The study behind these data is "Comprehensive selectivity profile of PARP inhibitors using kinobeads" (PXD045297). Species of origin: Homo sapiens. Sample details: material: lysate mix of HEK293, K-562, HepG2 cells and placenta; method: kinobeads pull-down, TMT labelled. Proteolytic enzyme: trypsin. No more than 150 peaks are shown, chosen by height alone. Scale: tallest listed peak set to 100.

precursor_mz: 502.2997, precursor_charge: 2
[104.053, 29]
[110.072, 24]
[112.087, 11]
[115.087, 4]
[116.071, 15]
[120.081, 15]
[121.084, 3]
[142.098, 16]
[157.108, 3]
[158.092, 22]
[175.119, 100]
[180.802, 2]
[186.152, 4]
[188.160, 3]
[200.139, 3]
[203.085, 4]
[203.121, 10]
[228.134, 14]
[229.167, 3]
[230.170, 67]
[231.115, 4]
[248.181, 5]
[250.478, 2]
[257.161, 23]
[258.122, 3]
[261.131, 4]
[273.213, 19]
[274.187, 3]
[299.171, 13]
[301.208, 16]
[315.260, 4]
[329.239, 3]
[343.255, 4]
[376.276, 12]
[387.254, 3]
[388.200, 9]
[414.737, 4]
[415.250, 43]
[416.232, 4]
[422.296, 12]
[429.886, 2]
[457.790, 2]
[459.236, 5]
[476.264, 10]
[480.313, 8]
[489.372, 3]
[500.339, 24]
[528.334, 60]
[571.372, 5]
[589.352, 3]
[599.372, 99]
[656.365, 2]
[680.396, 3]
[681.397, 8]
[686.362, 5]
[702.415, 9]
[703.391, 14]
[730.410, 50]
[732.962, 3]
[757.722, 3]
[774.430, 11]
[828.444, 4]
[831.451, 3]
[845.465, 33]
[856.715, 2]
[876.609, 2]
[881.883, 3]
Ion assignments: y1 175.119, y2 274.187, y4 476.264, y5 589.352, y6 703.391, b1 301.208, b2 415.250, b3 528.334, b4 599.372, b5 730.410, y1-H2O 157.108, y1-NH3 158.092, y2-NH3 257.161, y3-NH3 388.200, y4-NH3 459.236, y6-NH3 686.362, a1 273.213, a2 387.254, a3 500.339, a4 571.372, a5 702.415, internal NI-CO 200.139, internal AM 203.085, internal MV-CO 203.121, internal NI 228.134, internal MV 231.115, internal NIA 299.171, imm(M) 104.053, imm(R-NH3) 112.087, tag ion 230.170
Best match: (tmt)-ANIAMVR (prob. 0.99)
Mods: a TMT 6/10/11-plex tag on the N-terminus
Chemical formula: C40[13C]4H79N12[15N]O11S
Calculated mass: 1002.5847 Da
Mass error: +0.1 ppm
Intensity explained: 74%
Bonds covered: 6 of 6
From protein: 5'-AMP-activated protein kinase subunit gamma-1 (PRKAG1, P54619)
Cleavage: one end was not made by the enzyme
Residues the ladder does not order: none